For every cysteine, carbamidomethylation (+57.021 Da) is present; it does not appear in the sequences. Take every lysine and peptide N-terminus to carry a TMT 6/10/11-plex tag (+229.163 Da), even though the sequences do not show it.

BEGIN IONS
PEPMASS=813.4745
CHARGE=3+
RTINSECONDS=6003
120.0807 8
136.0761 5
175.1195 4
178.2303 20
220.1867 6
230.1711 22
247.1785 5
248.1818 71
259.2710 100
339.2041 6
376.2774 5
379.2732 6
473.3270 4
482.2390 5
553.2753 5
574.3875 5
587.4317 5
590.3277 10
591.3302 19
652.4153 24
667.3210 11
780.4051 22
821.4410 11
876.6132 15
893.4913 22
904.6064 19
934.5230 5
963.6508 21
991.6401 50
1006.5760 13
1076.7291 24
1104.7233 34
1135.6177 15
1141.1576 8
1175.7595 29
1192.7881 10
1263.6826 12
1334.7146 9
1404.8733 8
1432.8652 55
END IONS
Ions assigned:
y(1) 175.1195
y(4) 482.2390
y(5) 553.2753
y(6) 667.3210
y(7) 780.4051
y(8) 893.4913
y(9) 1006.5760
y(10) 1135.6177
y(11) 1263.6826
y(12) 1334.7146
b(1) 587.4317
b(3)²⁺ 379.2732
b(4) 904.6064
b(5) 991.6401
b(6) 1104.7233
b(7) 1175.7595
b(8)²⁺ 652.4153
b(9) 1432.8652
a(4) 876.6132
a(5) 963.6508
a(6) 1076.7291
a(9) 1404.8733
imm(F) 120.0807
imm(Y) 136.0761
cleaved tag 230.1711
Matches:
1) KLGFSLAQEILLNAGSYR [secure, 99%]
Theoretical neutral mass: 2437.4099 Da
Matched intensity: 61%
Cleavages seen: 14 of 17
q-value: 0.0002
Source protein: Bacillaene synthase decarboxylase PksI (pksI, P40802)
Location: 149-166
Organism: Bacillus subtilis
Measured neutral mass: 2437.402 Da

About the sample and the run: Sampled organism(s): Bacillus subtilis PY79. Experimental condition: strain: PY79; material: mature spores; extract: high pH reversed-phase peptide fraction; fraction: 8. The peptides result from digestion with trypsin. MS used: Orbitrap Fusion.